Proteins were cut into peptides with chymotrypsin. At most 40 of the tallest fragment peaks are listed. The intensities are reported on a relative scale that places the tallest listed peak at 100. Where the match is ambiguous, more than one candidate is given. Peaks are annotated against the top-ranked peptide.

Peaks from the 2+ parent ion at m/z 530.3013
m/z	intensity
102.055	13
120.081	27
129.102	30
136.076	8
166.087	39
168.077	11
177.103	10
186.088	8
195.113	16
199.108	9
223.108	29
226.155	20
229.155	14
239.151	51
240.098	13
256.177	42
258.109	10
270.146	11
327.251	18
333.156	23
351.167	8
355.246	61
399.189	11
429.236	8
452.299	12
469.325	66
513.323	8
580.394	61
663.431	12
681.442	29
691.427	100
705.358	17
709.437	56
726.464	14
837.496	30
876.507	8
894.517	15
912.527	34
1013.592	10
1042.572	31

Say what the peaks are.
- y1, 166.087
- y2, 223.108
- y3, 351.167
- y6, 705.358
- b2, 256.177
- b3, 355.246
- b4, 452.299
- b5, 580.394
- b6, 709.437
- b7, 837.496
- b8, 894.517
- y3-H2O, 333.156
- b2-NH3, 239.151
- b6-H2O, 691.427
- b8-H2O, 876.507
- a3, 327.251
- a6, 681.442
- int QG, 186.088
- int PK, 226.155
- int EQ-H2O, 240.098
- int EQ, 258.109
- imm(E), 102.055
- imm(F), 120.081

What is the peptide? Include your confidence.
VRVPKEQGF
Confidence: very strong

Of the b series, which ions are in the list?
b2, b3, b4, b5, b6, b7 and b8.